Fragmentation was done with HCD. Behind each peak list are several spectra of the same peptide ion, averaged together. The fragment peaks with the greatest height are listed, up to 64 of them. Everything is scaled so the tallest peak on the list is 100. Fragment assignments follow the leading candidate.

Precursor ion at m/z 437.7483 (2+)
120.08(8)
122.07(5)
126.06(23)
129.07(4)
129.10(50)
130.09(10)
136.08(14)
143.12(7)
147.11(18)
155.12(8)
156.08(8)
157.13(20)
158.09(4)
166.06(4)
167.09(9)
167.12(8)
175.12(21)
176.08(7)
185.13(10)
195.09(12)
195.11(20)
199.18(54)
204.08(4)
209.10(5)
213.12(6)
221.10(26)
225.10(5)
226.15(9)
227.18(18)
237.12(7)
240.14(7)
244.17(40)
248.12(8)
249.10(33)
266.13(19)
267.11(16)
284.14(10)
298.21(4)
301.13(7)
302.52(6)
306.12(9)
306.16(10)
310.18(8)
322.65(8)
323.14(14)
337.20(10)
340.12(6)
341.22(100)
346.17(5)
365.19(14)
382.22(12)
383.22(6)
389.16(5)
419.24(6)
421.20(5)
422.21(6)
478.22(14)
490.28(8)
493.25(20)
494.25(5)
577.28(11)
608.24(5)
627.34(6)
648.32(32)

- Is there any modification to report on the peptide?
  The answer is no.

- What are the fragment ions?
  m/z 156.08: y1
m/z 284.14: y2
m/z 421.20: y3
m/z 478.22: y4
m/z 577.28: y5
m/z 648.32: y6
m/z 227.18: b2
m/z 298.21: b3
m/z 266.13: y2-H2O
m/z 267.11: y2-NH3
m/z 199.18: a2

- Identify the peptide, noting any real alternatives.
  * IIAVGHQH, probability 0.99

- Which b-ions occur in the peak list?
  b2 and b3.

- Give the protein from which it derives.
  Putative glucose-6-phosphate 1-epimerase (yeaD, P39173), residues 228 to 235.

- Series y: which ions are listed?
  y1, y2, y3, y4, y5 and y6.